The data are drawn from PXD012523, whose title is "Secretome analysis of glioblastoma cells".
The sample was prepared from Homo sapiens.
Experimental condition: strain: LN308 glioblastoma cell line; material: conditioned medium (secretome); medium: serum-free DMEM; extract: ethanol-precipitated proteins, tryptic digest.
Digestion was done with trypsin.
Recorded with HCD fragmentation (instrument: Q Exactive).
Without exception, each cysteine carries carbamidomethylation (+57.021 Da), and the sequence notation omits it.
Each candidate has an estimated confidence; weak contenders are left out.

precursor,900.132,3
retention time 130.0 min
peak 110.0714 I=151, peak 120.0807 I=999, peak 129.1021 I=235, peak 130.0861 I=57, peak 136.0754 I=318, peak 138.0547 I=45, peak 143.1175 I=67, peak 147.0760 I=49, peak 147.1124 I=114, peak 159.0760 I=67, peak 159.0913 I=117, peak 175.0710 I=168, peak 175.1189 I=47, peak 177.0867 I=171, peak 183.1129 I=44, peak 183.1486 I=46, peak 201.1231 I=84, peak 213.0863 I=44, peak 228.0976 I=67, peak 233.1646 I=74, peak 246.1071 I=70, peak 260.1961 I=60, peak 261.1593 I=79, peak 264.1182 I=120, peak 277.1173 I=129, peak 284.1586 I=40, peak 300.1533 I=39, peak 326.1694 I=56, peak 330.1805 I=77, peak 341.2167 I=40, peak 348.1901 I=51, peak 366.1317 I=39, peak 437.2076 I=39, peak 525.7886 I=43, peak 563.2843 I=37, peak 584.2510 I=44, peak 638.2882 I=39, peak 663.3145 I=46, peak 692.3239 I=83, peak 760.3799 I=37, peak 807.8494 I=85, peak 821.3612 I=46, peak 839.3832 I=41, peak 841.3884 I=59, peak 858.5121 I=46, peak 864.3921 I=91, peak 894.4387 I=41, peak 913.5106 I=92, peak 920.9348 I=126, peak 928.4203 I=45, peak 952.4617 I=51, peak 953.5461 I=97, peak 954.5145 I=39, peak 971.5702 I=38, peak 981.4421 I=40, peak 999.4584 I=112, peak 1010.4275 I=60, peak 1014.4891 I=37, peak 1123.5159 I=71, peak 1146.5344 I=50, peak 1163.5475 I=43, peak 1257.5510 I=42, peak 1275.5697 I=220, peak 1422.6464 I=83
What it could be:
* LRLDSNTLHCDCEILWLADLLK	90%
Explained intensity: 23%; Backbone bonds with an ion: 9 of 21; Source protein: Peroxidasin homolog (PXDN, Q92626); Location: 187-208; Protein's organism: Homo sapiens; Observed mass: 2697.374 Da; Stretches of unproven order: L1-L8, C10-D11, C12-E13, W16-D19
Fragment assignments: 147.1124 is y1 | 260.1961 is y2 | 858.5121 is y7 | 913.5106 is b8 | 525.7886 is b9++ | 663.3145 is b11++ | 807.8494 is b13++ | 864.3921 is b14++ | 920.9348 is b15++ | 1163.5475 is b19++ | 129.1021 is y1-H2O | 130.0861 is y1-NH3 | 110.0714 is H immonium | 159.0913 is W immonium